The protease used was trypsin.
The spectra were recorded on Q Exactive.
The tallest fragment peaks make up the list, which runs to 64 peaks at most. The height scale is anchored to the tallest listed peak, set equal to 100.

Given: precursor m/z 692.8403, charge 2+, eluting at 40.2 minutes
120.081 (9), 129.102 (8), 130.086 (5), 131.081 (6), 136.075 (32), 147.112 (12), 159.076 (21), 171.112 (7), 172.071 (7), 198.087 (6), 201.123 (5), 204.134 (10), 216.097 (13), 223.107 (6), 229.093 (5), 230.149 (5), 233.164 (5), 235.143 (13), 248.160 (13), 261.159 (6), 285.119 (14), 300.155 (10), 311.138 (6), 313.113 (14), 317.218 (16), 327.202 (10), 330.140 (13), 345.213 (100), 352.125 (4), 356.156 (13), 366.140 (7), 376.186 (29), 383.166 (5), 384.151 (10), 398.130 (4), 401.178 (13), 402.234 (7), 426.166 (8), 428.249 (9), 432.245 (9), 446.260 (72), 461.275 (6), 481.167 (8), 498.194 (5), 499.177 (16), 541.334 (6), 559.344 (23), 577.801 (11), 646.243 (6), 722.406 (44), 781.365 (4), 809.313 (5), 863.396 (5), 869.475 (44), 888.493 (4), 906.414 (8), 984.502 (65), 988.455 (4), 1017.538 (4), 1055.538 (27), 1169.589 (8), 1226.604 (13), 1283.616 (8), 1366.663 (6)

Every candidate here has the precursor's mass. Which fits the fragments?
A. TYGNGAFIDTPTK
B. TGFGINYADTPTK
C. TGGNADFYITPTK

Choice C (TGGNADFYITPTK). Count the b and y ions that match: 5 for A, 7 for B and 16 for C.

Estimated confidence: very strong
Peak identities: {"120.081": "Imm-F", "129.102": "y1-H2O", "130.086": "y1-NH3", "131.081": "a2", "136.075": "Imm-Y", "147.112": "y1", "159.076": "b2", "172.071": "int(GN)", "198.087": "b3-H2O", "216.097": "b3", "229.093": "int(GGN)", "230.149": "y2-H2O", "248.160": "y2", "300.155": "int(TPT)", "311.138": "int(FY)", "313.113": "b4-NH3", "327.202": "y3-H2O", "330.140": "b4", "345.213": "y3", "383.166": "b5-H2O", "384.151": "b5-NH3", "401.178": "b5", "426.166": "int(DFY)", "428.249": "y4-H2O", "446.260": "y4", "498.194": "b6-H2O", "499.177": "b6-NH3", "541.334": "y5-H2O", "559.344": "y5", "646.243": "b7-NH3", "722.406": "y6", "809.313": "b8-NH3", "869.475": "y7", "984.502": "y8", "1055.538": "y9", "1169.589": "y10", "1226.604": "y11", "1283.616": "y12"}